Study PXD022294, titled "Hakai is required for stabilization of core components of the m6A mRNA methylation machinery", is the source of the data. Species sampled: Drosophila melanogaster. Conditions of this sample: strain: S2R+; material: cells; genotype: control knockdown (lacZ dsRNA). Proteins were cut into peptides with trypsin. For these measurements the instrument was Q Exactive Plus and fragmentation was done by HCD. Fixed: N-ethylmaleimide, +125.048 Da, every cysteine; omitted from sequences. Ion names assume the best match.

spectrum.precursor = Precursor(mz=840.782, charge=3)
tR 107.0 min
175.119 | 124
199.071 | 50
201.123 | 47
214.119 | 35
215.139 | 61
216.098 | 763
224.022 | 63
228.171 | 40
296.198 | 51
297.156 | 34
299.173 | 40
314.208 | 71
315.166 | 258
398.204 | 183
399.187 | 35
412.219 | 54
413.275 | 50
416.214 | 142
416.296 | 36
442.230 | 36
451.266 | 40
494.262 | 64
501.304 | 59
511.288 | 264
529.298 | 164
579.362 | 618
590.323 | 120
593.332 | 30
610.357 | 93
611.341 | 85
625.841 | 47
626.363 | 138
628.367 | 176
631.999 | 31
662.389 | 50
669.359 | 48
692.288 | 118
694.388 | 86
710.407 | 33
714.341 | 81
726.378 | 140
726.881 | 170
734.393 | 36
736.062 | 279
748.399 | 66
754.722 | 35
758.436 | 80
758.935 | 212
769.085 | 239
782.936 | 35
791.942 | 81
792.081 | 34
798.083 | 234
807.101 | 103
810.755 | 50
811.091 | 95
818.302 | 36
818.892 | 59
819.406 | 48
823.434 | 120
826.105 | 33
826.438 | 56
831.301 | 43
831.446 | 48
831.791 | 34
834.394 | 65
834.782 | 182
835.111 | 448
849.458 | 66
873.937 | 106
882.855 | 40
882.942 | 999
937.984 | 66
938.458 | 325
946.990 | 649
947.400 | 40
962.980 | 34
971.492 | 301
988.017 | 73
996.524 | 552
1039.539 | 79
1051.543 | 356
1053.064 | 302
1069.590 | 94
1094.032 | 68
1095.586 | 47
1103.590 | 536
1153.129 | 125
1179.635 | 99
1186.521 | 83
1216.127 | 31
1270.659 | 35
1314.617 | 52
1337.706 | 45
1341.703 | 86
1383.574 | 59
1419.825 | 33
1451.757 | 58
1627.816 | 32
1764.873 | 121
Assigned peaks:
882.942: y15^2
216.098: b2
946.990: y16^2
579.362: y4
996.524: y17^2
1103.590: y19^2
835.111: p-17^3
1051.543: y8
938.458: y7
1053.064: y18^2
971.492: b18^2
736.062: y19^3
511.288: b5-18
315.166: b3
769.085: y20^3
398.204: b4-18
834.782: p-18^3
628.367: b6
726.881: y12^2 M+1
529.298: b5
416.214: b4
726.378: y12^2
1153.129: y20^2
1764.873: y15
590.323: y9^2
823.434: y6
873.937: y15-18^2
807.101: y21^3
1179.635: y9
1069.590: b10
610.357: b6-18
1341.703: b13
694.388: y5
611.341: b6-17
791.942: b15^2
988.017: y17-17^2
314.208: int VTL
937.984: y16-18^2
849.458: b16^2
215.139: int TL
501.304: a5
1451.757: y12
412.219: y6^2
296.198: int VTL-18
199.071: b2-17
413.275: int VTLV
669.359: y11^2
201.123: int VT
625.841: y10^2
1337.706: y11
228.171: int VK
442.230: int KPTD
416.296: y3
782.936: b15-18^2
399.187: b4-17
214.119: int NV
1270.659: b12
962.980: b18-17^2
297.156: b3-18
Top hit: TNVTLVKPTDNSAKLDEDYRLK
Estimated probability: 0.99
PTMs: none
Calculated mass: 2519.3231 Da
Share of listed intensity explained: 80%
Precursor neutral mass: 2519.324 Da
Residues the ladder does not order: P8-D10, R20-K22